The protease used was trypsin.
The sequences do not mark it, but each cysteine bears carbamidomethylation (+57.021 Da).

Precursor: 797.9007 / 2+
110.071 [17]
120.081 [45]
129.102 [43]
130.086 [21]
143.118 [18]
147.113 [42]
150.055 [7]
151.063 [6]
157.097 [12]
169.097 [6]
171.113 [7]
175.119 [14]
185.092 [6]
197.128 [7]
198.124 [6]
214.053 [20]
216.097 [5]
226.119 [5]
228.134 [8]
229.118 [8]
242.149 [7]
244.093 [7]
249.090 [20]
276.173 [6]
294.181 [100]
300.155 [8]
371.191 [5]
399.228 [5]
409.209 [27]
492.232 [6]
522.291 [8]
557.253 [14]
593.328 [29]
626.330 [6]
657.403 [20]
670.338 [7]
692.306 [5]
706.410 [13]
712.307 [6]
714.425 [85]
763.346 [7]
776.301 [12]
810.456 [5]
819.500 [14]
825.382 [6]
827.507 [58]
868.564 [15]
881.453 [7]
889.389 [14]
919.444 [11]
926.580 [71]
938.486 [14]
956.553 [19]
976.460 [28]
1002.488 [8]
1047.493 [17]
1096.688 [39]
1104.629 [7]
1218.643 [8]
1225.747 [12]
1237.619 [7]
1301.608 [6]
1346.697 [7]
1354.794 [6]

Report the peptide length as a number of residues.
The peptide is 13 residues long.

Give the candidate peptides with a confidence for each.
TM(+15.99)QDFHLIALDFK (prob. 0.99)

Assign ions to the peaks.
110.071  H immonium
120.081  F immonium
129.102  y1-H2O
130.086  y1-NH3
147.113  y1
185.092  b2-CH4SO
249.090  b2
276.173  y2-H2O
294.181  y2
300.155  internal-ALD
409.209  y3
522.291  y4
593.328  y5
706.410  y6
712.307  b6-CH4SO
776.301  b6
819.500  y7
825.382  b7-CH4SO
889.389  b7
956.553  y8
1002.488  b8
1218.643  y10
1237.619  b11-CH4SO
1301.608  b11
1346.697  y11

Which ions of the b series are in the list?
b2, b6, b7, b8 and b11.

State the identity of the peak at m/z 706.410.
The peak at m/z 706.410 is y6: the last 6 residues (IALDFK), charge 1+.